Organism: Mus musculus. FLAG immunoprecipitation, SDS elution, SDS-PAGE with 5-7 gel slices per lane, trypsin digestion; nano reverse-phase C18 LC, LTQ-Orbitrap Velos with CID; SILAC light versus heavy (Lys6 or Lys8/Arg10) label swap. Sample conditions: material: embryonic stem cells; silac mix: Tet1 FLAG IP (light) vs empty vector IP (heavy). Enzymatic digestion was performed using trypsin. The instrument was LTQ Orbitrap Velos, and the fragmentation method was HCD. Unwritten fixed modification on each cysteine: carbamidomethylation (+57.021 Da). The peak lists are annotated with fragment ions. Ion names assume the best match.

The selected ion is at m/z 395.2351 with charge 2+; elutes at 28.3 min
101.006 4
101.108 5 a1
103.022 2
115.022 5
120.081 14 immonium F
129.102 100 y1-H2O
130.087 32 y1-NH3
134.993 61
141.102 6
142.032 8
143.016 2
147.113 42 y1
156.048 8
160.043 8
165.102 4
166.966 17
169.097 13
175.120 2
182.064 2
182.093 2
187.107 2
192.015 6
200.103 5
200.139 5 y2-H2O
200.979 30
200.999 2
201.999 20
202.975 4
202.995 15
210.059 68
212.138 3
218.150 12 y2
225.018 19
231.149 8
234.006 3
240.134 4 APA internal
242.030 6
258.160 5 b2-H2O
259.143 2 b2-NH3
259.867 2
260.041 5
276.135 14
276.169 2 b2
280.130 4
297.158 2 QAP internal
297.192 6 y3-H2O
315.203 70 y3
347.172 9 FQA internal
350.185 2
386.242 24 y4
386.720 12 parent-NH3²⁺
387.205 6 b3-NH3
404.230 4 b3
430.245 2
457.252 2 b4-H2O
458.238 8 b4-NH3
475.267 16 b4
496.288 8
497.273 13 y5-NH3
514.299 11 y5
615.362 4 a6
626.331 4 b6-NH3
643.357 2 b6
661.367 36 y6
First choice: KFQAPAK (very strong, 99%)
Chemical formula: C37H60N10O9
Calculated monoisotopic mass: 788.4545 Da
Mass error: +1.5 ppm
Protein's organism: Mus musculus
Order not fixed by the main ion series: none